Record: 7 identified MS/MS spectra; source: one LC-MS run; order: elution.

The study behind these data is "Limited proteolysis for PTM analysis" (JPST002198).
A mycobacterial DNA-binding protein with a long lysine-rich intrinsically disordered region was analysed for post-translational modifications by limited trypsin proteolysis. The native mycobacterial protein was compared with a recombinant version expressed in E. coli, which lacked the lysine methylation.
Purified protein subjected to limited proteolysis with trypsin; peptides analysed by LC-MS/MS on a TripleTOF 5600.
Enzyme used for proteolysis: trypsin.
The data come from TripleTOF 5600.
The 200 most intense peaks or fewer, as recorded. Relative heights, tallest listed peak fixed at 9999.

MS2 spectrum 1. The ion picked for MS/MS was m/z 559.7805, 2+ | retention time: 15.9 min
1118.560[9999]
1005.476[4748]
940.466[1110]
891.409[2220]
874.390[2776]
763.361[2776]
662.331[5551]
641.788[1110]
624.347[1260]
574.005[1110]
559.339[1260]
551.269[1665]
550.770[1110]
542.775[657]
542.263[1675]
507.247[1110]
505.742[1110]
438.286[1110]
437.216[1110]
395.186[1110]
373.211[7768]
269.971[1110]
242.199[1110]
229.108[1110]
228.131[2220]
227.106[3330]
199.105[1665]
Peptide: INQTSAMPEK, 0.90
From protein: tRNA-dihydrouridine(20/20a) synthase (dusA, Q8X5V6)
Location: 10-19
Measured neutral mass: 1117.546 Da
Peaks accounted for:
| m/z | ion |
|---|---|
| 373.211 | y3 |
| 1005.476 | y9 |
| 763.361 | y7 |
| 874.390 | y8-NH3 |
| 228.131 | b2 |
| 891.409 | y8 |
| 551.269 | precursor-NH3²⁺ |
| 437.216 | y8-H2O²⁺ |
| 550.770 | precursor-H2O²⁺ |

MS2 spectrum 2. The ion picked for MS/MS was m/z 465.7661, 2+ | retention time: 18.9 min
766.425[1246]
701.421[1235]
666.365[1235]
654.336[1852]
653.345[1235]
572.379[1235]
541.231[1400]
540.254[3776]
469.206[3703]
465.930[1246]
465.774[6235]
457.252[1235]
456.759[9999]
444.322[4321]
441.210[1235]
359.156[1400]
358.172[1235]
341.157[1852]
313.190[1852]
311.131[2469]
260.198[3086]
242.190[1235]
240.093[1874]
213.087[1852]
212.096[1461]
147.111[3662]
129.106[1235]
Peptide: QTEQALLK, 0.99
From protein: Protein HemY (hemY, P0ACB9)
Location: 87-94
Measured neutral mass: 929.518 Da
Peaks accounted for:
| m/z | ion |
|---|---|
| 456.759 | precursor-H2O²⁺ |
| 444.322 | y4 |
| 469.206 | b4-H2O |
| 147.111 | y1 |
| 260.198 | y2 |
| 213.087 | b2-NH3 |
| 313.190 | internal QAL |
| 359.156 | b3 |
| 541.231 | b5-NH3 |
| 457.252 | precursor-NH3²⁺ |
| 572.379 | y5 |
| 701.421 | y6 |

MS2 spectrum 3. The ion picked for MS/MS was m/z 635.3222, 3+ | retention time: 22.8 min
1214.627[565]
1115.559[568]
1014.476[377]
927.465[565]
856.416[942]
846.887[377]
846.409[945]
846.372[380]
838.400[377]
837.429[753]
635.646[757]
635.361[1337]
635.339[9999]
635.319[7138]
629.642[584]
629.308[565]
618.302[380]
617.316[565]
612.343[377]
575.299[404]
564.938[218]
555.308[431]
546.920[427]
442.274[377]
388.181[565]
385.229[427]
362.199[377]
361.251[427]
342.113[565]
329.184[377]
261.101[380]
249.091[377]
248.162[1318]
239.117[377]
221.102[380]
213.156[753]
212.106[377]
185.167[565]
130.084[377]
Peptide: VLTQTM(+15.99)VTSADEGGLHTK, 0.90
From protein: Type II NADH:quinone oxidoreductase (ndh, P00393)
Location: 243-260
Measured neutral mass: 1902.945 Da
Peaks accounted for:
| m/z | ion |
|---|---|
| 635.319 | precursor³⁺ |
| 248.162 | y2 |
| 846.409 | y16²⁺ |
| 856.416 | y8 |
| 213.156 | b2 |
| 629.642 | precursor-H2O³⁺ M+1 |
| 185.167 | a2 |
| 629.308 | precursor-H2O³⁺ |
| 927.465 | y9 |
| 1214.627 | y12 |
| 249.091 | internal TM(+15.99) |
| 362.199 | y7-H2O²⁺ |
| 442.274 | b4 |
| 612.343 | y6 |
| 838.400 | y8-H2O |
| 1014.476 | y10 |

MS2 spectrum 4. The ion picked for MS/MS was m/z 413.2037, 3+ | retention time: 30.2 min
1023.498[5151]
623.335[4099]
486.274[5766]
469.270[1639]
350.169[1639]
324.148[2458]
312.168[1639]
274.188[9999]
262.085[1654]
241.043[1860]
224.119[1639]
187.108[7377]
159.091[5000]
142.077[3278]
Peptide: DVDVWHPDVR, 0.90
From protein: Oligopeptidase A (prlC, P27298)
Location: 383-392
Measured neutral mass: 1236.589 Da
Peaks accounted for:
| m/z | ion |
|---|---|
| 274.188 | y2 |
| 187.108 | a2 |
| 486.274 | y4 |
| 1023.498 | y8 |
| 159.091 | W immonium |
| 623.335 | y5 |
| 324.148 | internal WH |
| 312.168 | y5²⁺ |

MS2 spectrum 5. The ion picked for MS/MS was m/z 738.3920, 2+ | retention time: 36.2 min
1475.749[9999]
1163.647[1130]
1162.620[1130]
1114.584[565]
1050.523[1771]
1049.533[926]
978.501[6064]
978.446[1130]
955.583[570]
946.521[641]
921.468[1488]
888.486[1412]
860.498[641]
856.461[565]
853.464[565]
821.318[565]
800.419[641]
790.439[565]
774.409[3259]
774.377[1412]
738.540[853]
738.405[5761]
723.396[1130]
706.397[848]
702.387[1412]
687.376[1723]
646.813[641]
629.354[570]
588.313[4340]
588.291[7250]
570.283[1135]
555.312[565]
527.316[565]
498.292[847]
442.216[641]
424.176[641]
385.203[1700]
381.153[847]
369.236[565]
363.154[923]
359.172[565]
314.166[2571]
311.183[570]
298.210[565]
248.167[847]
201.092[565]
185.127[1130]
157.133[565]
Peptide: IAELAGFSVPENTK, 0.99
From protein: Bifunctional aldehyde-alcohol dehydrogenase AdhE (adhE, P0A9Q8)
Location: 304-317
Measured neutral mass: 1474.769 Da
Peaks accounted for:
| m/z | ion |
|---|---|
| 588.291 | y5 |
| 978.501 | y9 |
| 774.409 | y7 |
| 314.166 | b3 |
| 687.376 | y6 |
| 921.468 | y8 |
| 702.387 | b7 |
| 888.486 | b9 |
| 570.283 | y5-H2O |
| 185.127 | b2 |
| 1162.620 | y11 |
| 1049.533 | y10 |
| 498.292 | b5 |
| 157.133 | a2 |
| 555.312 | b6 |
| 1114.584 | b11 |

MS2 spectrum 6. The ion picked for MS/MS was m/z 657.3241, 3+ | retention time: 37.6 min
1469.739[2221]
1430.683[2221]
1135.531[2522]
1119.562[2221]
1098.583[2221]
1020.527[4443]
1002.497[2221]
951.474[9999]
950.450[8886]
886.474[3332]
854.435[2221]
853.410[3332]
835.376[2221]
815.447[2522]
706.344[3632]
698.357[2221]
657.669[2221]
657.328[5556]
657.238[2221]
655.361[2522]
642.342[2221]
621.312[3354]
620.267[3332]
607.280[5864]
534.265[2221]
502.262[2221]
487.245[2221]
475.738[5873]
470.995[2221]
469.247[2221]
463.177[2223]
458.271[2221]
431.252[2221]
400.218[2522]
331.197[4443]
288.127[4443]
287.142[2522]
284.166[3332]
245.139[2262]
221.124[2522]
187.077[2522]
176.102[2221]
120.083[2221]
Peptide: FTGEVSLTGQPFVM(+15.99)EPSK, 0.90
From protein: Elongation factor Ts (tsf, P0A6P3)
Location: 223-240
Measured neutral mass: 1968.950 Da
Peaks accounted for:
| m/z | ion |
|---|---|
| 950.450 | y8 |
| 475.738 | y8²⁺ |
| 607.280 | y5 |
| 657.328 | precursor³⁺ |
| 331.197 | y3 |
| 706.344 | y6 |
| 853.410 | y7 |
| 400.218 | internal LTGQ |
| 1135.531 | y10 |
| 120.083 | F immonium |
| 534.265 | b5 |
| 642.342 | y6-CH4SO |
| 657.669 | precursor³⁺ M+1 |
| 1002.497 | b10-H2O |

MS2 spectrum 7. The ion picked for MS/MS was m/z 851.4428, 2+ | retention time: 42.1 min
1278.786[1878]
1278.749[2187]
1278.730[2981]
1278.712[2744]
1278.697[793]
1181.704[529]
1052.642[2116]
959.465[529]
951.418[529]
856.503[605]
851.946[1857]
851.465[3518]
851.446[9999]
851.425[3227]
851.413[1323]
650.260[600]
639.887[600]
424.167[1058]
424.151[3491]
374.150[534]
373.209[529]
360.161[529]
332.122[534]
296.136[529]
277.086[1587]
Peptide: M(+15.99)EFPEPVISIAVEPK, 0.90
From protein: Elongation factor G (fusA, P0A6N0)
Location: 409-423
Measured neutral mass: 1700.871 Da
Peaks accounted for:
| m/z | ion |
|---|---|
| 851.446 | precursor²⁺ |
| 424.151 | b3 |
| 1278.730 | y12 |
| 1052.642 | y10 |
| 851.946 | precursor²⁺ M+1 |
| 277.086 | b2 |
| 856.503 | y8 |
| 650.260 | b5 |
| 373.209 | y3 |
| 959.465 | b8 |
| 1181.704 | y11 |